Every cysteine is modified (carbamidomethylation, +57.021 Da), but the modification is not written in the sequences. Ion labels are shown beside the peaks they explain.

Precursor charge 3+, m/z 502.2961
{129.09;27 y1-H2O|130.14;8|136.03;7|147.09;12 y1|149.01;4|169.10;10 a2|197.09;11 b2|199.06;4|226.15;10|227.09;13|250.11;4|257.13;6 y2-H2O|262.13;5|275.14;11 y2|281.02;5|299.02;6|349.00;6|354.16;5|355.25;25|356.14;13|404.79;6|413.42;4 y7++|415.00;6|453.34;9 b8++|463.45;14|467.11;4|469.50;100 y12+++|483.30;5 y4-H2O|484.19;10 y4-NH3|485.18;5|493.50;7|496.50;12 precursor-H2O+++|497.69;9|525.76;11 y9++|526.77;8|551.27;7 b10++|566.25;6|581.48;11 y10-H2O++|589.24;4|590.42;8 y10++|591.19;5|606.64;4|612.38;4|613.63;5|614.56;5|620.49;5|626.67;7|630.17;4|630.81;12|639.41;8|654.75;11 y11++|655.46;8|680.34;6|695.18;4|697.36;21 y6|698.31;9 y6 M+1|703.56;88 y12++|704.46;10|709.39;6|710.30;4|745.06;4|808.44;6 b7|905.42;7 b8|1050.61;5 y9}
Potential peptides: {"VPEEPKKPVPEKK": "99%"}
Modified residues: none; Chemical formula: C69H117N17O20; Monoisotopic mass: 1503.8661 Da; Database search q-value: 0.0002; Protein: Titin (TTN, Q8WZ42); Residues: 10535-10547; Organism: Homo sapiens; Measured neutral mass: 1503.866 Da; Stretches of unproven order: P5-K6, V9-P10

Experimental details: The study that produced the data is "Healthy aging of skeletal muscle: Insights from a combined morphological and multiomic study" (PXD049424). Sample species: Homo sapiens. Sample details: material: skeletal muscle biopsy; clinical group: healthy (no neuromuscular disorder); extract: whole tissue protein lysate, tryptic digest. The peptides come from proteins digested with trypsin. How were the spectra acquired? On Orbitrap Fusion Lumos, using HCD. Expect fragment mass errors of up to 0.5 m/z.